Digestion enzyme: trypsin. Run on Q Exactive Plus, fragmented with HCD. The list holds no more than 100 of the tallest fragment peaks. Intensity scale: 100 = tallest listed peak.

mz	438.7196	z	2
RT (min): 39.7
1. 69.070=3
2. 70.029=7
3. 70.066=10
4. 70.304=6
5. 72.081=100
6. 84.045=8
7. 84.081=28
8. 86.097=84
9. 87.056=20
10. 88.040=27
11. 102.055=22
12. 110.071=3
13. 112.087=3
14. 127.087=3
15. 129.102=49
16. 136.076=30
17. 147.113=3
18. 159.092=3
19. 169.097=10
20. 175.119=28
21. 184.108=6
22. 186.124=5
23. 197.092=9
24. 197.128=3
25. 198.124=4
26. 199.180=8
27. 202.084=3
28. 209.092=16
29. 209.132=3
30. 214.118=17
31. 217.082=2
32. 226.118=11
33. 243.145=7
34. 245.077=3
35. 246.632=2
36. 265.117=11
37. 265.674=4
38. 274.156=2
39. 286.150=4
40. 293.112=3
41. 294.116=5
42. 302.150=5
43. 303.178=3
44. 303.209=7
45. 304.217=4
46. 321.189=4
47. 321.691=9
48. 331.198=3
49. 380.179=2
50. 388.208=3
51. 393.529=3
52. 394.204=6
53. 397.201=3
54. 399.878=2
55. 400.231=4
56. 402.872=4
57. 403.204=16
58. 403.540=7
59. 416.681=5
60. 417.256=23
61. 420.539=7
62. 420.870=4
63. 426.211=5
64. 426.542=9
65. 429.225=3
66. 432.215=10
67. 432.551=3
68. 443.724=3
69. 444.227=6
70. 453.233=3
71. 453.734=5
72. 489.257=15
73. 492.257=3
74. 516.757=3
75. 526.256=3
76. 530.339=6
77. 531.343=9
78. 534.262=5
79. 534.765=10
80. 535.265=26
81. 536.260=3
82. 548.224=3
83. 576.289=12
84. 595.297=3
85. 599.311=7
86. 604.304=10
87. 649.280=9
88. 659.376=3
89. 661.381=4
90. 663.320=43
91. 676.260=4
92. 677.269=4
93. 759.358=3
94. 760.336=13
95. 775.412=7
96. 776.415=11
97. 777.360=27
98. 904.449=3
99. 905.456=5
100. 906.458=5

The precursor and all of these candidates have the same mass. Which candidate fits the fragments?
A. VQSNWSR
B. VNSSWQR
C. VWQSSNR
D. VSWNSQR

Candidate B: VNSSWQR. Totals of matched b and y ions: 2 for A, 7 for B, 3 for C and 3 for D.

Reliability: 0.99
Assignments:
mz,ion
175.119,y1
303.178,y2
489.257,y3
576.289,y4
663.320,y5
777.360,y6
214.118,b2
286.150,y2-NH3
759.358,y6-H2O
760.336,y6-NH3
380.179,y6-H2O(2+)
197.092,b2-NH3
186.124,a2
72.081,imm. V
84.045,imm. Q-NH3
87.056,imm. N
112.087,imm. R-NH3
159.092,imm. W